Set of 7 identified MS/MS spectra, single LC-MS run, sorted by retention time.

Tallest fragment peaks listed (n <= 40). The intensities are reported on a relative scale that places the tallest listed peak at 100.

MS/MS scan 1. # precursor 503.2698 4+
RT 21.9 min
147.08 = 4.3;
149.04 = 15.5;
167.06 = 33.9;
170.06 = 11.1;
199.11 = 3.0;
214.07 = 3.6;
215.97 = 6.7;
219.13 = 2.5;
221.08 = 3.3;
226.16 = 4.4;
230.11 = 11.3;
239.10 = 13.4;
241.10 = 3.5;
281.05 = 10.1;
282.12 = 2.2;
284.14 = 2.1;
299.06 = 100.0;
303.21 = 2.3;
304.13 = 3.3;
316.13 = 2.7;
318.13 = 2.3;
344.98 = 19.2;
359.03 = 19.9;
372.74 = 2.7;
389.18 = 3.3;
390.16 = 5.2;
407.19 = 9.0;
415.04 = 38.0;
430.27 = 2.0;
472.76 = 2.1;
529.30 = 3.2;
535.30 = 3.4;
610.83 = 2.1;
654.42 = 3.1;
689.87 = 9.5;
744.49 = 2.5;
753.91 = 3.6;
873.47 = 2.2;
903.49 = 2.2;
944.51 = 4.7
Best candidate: KYDPKGTYIAAFRKSHQ (fairly confident)
Mods: none | Formula: C92H140N26O25 | Bonds covered: 9 of 16 | Organism: Hermetia illucens
Fragment annotation: y1+ = 147.08, y2+ = 284.14, y7+ = 873.47, y8+ = 944.51, y8++ = 472.76, y9++ = 529.30, y10++ = 610.83, y12++ = 689.87, y13++ = 753.91, y14+++ = 535.30, b3+ = 407.19, b3-H2O+ = 389.18, b3-NH3+ = 390.16

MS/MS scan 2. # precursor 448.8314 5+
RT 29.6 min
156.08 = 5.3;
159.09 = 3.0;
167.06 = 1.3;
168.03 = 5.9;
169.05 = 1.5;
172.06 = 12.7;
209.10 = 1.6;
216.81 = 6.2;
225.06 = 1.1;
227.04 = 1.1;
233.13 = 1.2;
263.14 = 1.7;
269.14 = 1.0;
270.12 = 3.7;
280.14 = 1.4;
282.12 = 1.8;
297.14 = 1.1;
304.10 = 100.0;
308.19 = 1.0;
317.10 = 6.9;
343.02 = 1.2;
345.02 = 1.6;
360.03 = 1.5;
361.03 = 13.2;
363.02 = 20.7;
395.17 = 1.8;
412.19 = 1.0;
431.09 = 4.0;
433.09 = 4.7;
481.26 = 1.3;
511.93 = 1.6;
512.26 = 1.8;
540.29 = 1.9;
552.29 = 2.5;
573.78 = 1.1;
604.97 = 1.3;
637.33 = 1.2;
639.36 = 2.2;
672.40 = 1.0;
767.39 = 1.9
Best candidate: QWIAAHPYKDEYVVKQQH (fairly confident)
Mods: none | Formula: C104H150N28O28 | Bonds covered: 7 of 17 | Organism: Hermetia illucens
Fragment annotation: y1+ = 156.08, y3+ = 412.19, y4+ = 540.29, y5+ = 639.36, y10++ = 637.33, y12++ = 767.39, y12+++ = 511.93, y15+++ = 604.97, y3-NH3+ = 395.17, b2-H2O+ = 297.14, b4-H2O+ = 481.26, b5-H2O+ = 552.29, immonium W = 159.09, y12+++ iso1 = 512.26

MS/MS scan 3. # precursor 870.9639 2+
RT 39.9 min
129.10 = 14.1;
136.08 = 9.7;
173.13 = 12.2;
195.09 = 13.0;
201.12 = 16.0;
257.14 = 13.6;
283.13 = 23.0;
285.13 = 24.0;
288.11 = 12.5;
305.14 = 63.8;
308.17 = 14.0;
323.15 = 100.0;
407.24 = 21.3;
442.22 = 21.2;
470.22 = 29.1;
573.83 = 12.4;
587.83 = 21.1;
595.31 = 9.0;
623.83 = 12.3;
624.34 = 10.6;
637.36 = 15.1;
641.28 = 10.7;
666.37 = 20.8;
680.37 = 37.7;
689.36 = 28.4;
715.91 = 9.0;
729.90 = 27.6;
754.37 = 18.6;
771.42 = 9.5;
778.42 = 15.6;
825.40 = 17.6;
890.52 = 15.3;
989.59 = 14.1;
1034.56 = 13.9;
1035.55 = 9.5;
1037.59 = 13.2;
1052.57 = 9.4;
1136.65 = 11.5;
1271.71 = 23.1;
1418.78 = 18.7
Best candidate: GQHFGNLAKVHGIVTY (confident)
Mods: none | Formula: C80H121N23O21 | Bonds covered: 11 of 15 | Organism: Hermetia illucens
Fragment annotation: y2+ = 283.13, y6+ = 689.36, y12+ = 1271.71, y13+ = 1418.78, y14++ = 778.42, b3+ = 323.15, b4+ = 470.22, b6+ = 641.28, b7+ = 754.37, b8+ = 825.40, b10+ = 1052.57, b11++ = 595.31, b12++ = 623.83, b13++ = 680.37, b14++ = 729.90, b3-H2O+ = 305.14, b10-H2O+ = 1034.56, b10-NH3+ = 1035.55, b15-H2O++ = 771.42, a4+ = 442.22, VT-CO internal = 173.13, HG internal = 195.09, VT internal = 201.12, HF-CO internal = 257.14, HF internal = 285.13, HGI internal = 308.17, VHGI internal = 407.24, immonium Y = 136.08

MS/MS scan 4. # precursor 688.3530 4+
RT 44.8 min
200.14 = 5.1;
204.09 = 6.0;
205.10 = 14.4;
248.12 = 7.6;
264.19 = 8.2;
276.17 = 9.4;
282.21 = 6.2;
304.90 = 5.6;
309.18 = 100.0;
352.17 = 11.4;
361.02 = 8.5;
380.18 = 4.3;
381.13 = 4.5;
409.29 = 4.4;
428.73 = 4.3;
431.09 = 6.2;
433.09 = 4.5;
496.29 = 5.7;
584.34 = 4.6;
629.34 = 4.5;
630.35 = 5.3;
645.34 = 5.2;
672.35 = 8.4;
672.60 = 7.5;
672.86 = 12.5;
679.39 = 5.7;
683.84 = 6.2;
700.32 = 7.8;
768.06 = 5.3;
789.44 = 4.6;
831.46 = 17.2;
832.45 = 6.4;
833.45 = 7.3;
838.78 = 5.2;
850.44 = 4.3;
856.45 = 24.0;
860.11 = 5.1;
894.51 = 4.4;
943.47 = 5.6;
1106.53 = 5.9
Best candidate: (ac)-MFKNHLEM(ox)IGRNETPSKKAKFW (fairly confident)
Mods: acetylation on the N-terminus and oxidation on M8 | Formula: C124H192N34O33S2 | Bonds covered: 8 of 21 | Organism: Hermetia illucens
Fragment annotation: y1+ = 205.10, y2+ = 352.17, y5+ = 679.39, y7+ = 894.51, y8++ = 496.29, y14++ = 831.46, y19+++ = 768.06, b5+ = 700.32, precursor-H2O++++ = 683.84

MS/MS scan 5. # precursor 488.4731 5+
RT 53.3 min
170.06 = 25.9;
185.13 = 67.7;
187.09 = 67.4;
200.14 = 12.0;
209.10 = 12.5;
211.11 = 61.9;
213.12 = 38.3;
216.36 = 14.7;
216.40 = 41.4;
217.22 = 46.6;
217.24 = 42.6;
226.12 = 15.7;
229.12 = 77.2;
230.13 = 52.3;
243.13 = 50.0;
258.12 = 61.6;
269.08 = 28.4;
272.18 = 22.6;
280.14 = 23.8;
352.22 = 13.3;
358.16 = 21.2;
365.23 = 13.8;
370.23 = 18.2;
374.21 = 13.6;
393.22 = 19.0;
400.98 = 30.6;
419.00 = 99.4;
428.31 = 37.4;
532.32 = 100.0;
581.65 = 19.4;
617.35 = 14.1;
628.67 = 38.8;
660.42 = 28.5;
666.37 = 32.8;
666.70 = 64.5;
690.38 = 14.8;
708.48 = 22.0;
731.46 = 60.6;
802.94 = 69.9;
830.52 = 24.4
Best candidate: ALAWIAAHPQKEEYVAKPLRF (fairly confident)
Mods: none | Formula: C116H176N30O28 | Bonds covered: 9 of 20 | Organism: Hermetia illucens
Fragment annotation: y4+ = 532.32, y5+ = 660.42, y6+ = 731.46, y7+ = 830.52, y11++ = 690.38, y13++ = 802.94, y16+++ = 628.67, y17+++ = 666.37, b2+ = 185.13, AAH internal = 280.14, IAAH internal = 393.22, y17+++ iso1 = 666.70

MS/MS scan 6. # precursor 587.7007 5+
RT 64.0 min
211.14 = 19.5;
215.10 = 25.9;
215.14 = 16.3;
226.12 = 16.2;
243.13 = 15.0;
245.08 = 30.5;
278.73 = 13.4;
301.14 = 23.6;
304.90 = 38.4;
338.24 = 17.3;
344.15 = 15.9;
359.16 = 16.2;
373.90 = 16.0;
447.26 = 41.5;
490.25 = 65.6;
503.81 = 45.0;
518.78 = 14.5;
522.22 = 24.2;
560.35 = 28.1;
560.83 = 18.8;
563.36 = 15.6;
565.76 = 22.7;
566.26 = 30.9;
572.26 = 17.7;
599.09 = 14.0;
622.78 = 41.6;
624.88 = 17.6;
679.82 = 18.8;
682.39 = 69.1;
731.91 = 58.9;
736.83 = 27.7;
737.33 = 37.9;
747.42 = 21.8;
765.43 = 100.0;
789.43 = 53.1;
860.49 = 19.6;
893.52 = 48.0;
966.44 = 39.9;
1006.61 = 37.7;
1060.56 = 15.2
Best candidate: DDKYTTKYDNLDVDEILKSDRLFK (confident)
Mods: none | Formula: C130H204N32O45 | Bonds covered: 13 of 23 | Organism: Hermetia illucens
Fragment annotation: y4+ = 563.36, y6+ = 765.43, y7+ = 893.52, y7++ = 447.26, y8+ = 1006.61, y8++ = 503.81, y9++ = 560.35, y9+++ = 373.90, y10++ = 624.88, y11++ = 682.39, y12++ = 731.91, y13++ = 789.43, b3+ = 359.16, b4+ = 522.22, b9++ = 565.76, b10++ = 622.78, b12++ = 736.83, y6-H2O+ = 747.42, DV internal = 215.10, EI-CO internal = 215.14, EI internal = 243.13, DE internal = 245.08, VDE internal = 344.15, b9++ iso1 = 566.26, b12++ iso1 = 737.33

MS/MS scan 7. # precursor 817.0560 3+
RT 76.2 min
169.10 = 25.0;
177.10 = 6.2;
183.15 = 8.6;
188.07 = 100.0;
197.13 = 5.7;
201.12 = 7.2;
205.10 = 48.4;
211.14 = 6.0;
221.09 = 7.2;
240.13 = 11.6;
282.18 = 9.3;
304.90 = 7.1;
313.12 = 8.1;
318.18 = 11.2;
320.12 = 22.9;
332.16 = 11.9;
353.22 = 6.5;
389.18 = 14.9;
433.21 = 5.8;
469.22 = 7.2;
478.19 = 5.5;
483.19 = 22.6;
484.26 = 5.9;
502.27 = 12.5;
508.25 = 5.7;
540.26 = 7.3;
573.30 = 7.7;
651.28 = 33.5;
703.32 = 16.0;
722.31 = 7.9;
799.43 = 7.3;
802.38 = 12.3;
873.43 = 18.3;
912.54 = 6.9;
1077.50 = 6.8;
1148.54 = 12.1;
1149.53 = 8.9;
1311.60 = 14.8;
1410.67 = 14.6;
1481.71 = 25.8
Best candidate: SSYSALPYHAAYVAPAYGFDLW (fairly confident)
Mods: none | Formula: C119H157N25O32 | Bonds covered: 8 of 21 | Organism: Hermetia illucens
Fragment annotation: y1+ = 205.10, y2+ = 318.18, y3+ = 433.21, b10+ = 1077.50, b11+ = 1148.54, b12+ = 1311.60, b13+ = 1410.67, b14+ = 1481.71, b3-H2O+ = 320.12, b5-H2O+ = 478.19, APA internal = 240.13, ALP internal = 282.18, PAY internal = 332.16, PAYG internal = 389.18, PYHA internal = 469.22, YGFD internal = 483.19, PYHAA internal = 540.26, PAYGFD internal = 651.28, PYHAAY internal = 703.32

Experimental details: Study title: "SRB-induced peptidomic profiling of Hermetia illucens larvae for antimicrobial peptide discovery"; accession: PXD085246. Taxonomy: Hermetia illucens. Conditions of this sample: material: whole larvae; time: fifth-instar larvae, 24 h after challenge; treatment: untreated control; extract: 8 M urea lysate, ultrafiltration filtrate (peptides). No protease was used to prepare these peptides. Acquisition: HCD on Q Exactive HF-X.